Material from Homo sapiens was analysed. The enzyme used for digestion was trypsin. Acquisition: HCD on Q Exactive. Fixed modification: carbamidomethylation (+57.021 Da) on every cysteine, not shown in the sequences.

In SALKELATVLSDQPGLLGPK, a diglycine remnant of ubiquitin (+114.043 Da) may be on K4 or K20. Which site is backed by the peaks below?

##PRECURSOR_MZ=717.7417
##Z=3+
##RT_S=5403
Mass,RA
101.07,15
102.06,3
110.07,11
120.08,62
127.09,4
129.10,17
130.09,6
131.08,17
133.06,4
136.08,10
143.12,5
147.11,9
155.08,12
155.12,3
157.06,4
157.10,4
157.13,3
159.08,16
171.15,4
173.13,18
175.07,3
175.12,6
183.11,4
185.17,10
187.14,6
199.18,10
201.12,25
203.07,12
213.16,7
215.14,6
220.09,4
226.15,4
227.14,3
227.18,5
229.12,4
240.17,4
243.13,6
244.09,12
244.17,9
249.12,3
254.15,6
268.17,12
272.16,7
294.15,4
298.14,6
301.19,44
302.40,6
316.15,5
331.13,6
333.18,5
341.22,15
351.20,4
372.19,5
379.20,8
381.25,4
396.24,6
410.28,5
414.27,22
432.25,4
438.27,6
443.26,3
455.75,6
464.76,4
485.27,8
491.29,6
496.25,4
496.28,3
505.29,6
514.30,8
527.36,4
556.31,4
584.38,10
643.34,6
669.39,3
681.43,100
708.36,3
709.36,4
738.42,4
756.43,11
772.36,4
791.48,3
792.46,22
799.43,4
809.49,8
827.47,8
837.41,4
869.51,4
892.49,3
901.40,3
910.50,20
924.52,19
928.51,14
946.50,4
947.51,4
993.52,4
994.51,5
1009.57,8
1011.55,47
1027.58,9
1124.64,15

K4, not K20, is consistent with y3 at 301.19, y7 at 681.43 and y10 at 1011.55. SALK(gg)ELATVLSDQPGLLGPK, with K4 as the site.

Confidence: 0.99
Peaks accounted for: 681.43 y7, 1011.55 y10, 301.19 y3, 201.12 TV internal, 792.46 y8-NH3, 414.27 y4, 910.50 b8-H2O, 924.52 y9, 173.13 TV-CO internal, 131.08 a2, 129.10 y1-H2O, 159.08 b2, 101.07 immonium Q, 341.22 y7++, 1124.64 y11, 928.51 b8, 155.08 PG internal, 203.07 SD internal, 268.17 PGL internal, 244.09 DQ internal, 756.43 b6, 199.18 LL-CO internal, 584.38 y6, 185.17 VL-CO internal, 244.17 y2, 1027.58 b9, 147.11 y1, 485.27 LK(gg)E internal, 1009.57 b9-H2O, 827.47 b7, 809.49 y8, 514.30 b4, 272.16 b3, 213.16 VL internal, 215.14 EL-CO internal, 331.13 SDQ internal, 438.27 PGLLG internal, 254.15 b3-H2O, 130.09 y1-NH3, 505.29 b9-H2O++, 455.75 b8-H2O++, 643.34 b5, 298.14 LSD-H2O internal, 243.13 EL internal, 372.19 K(gg)E internal, 316.15 LSD internal, 227.18 LL internal, 183.11 TV-H2O internal, 381.25 PGLL internal, 226.15 y2-H2O, 738.42 b6-H2O, 527.36 y5, 127.09 PG-CO internal, 556.31 ALK(gg)E internal, 464.76 b8++, 102.06 immonium E, 175.07 SD-CO internal, 227.14 y2-NH3